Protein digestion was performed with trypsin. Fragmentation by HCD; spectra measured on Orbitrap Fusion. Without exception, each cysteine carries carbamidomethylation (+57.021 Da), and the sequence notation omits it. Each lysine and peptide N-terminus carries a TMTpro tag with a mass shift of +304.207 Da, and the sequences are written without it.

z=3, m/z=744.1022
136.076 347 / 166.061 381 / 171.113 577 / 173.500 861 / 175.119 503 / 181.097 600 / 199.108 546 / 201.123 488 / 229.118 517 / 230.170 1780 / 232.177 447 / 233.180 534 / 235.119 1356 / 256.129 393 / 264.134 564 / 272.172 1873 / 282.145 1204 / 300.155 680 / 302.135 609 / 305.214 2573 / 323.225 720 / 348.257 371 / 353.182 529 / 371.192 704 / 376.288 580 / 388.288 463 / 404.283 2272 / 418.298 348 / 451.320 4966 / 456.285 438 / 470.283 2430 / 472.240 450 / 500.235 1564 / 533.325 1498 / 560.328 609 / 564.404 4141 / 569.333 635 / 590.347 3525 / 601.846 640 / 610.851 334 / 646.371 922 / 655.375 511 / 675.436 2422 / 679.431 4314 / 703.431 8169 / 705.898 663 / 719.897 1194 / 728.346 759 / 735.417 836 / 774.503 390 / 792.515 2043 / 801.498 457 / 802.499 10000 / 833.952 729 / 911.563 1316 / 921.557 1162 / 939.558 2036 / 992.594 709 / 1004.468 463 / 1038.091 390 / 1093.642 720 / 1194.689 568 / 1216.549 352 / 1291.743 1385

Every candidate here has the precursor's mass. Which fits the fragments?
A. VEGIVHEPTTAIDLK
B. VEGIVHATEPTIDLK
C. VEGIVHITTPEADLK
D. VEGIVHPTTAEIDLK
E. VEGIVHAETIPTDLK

Answer: D (VEGIVHPTTAEIDLK).

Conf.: 99%
Marked peaks:
b5 802.499
b4 703.431
y1 451.320
y3 679.431
y2 564.404
b3 590.347
whole tag 305.214
b6 2+ 470.283
a4 675.436
b1 404.283
y4 792.515
b6 939.558
internal PTTAE 500.235
b2 533.325
y9 1291.743
internal HP 235.119
a6 911.563
internal EGI-H2O 282.145
b11 2+ 719.897
y5 921.557
y9 2+ 646.371
b13 2+ 833.952
y7 1093.642
y6 992.594
internal PTTA 371.192
internal EGI 300.155
y10-H2O 2+ 705.898
b8 2+ 569.333
internal TAE 302.135
b8-H2O 2+ 560.328
internal PT-H2O 181.097
a1 376.288
internal GI 171.113
y8 1194.689
internal PT 199.108
internal ID 229.118
b10 2+ 655.375
internal ID-CO 201.123
y4-H2O 774.503
b9-H2O 2+ 610.851